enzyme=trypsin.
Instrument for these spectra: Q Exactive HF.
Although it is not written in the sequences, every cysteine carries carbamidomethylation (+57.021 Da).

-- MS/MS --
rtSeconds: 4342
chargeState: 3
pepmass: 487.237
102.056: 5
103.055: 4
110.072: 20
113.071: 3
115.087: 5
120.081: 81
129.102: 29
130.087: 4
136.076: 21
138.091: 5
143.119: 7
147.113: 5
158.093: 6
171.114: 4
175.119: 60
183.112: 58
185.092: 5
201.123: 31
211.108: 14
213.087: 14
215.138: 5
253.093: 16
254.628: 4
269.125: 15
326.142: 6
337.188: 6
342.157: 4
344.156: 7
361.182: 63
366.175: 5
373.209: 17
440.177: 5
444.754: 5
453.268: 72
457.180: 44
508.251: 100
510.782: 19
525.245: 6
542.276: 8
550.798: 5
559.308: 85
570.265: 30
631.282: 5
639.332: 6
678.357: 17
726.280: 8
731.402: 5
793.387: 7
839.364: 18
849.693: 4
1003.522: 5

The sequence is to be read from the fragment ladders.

The 3+ precursor at m/z 487.237 corresponds to a neutral mass of 1458.689 Da.

y ladder, read from the C-terminal end, beginning with water plus a proton (19.018):
y1 175.119: +156.101 = R
y(n) 361.182: +186.063 = possibly W, or A + D, or E + G
y(n) 508.251: +147.069 = F
y(n) 678.357: +170.106 = possibly A + V, or G + L/I
y(n) 793.387: +115.030 = D
y(n) 1003.522: +210.135 = possibly L/I + P
MH+ - last y ion: 456.17 = an unread stretch

b-ion series, N-terminus onward, starting at 1.007 (a proton):
b(n) 342.157: +341.150 = an unread stretch
b(n) 457.180: +115.023 = D
b(n) 570.265: +113.085 = L/I
b(n) 839.364: +269.099 = an unread stretch

Between the cleavages of b 570.265 and y 793.387, by the precursor mass: 97.05 = P
Between the cleavages of b 839.364 and y 678.357, by the precursor mass: 57.02 = G
Between the cleavages of b 839.364 and y 508.251, by the precursor mass: 113.09 = L/I

That gives <341.150>DLPDGLF<186.063>R; these steps do not settle the rest. Mass does not tell L from I, so L stands for either.

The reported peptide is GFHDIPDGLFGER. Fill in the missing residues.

GFH accounts for the 341.150 gap (calc. 341.149).
GE accounts for the 186.063 gap (calc. 186.064).
Its calculated mass is 1458.689 Da, and the precursor gives 1458.689.

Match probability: 99%
Labelled peaks:
| m/z | ion |
|---|---|
| 102.056 | immonium E |
| 110.072 | immonium H |
| 120.081 | immonium F |
| 143.119 | int. GL-CO |
| 158.093 | y1-NH3 |
| 171.114 | int. GL |
| 175.119 | y1 |
| 185.092 | int. PD-CO |
| 213.087 | int. PD |
| 253.093 | int. HD |
| 254.628 | y4 2+ |
| 342.157 | b3 |
| 344.156 | y3-NH3 |
| 361.182 | y3 |
| 366.175 | int. HDI |
| 457.180 | b4 |
| 508.251 | y4 |
| 570.265 | b5 |
| 678.357 | y6 |
| 793.387 | y7 |
| 839.364 | b8 |
| 1003.522 | y9 |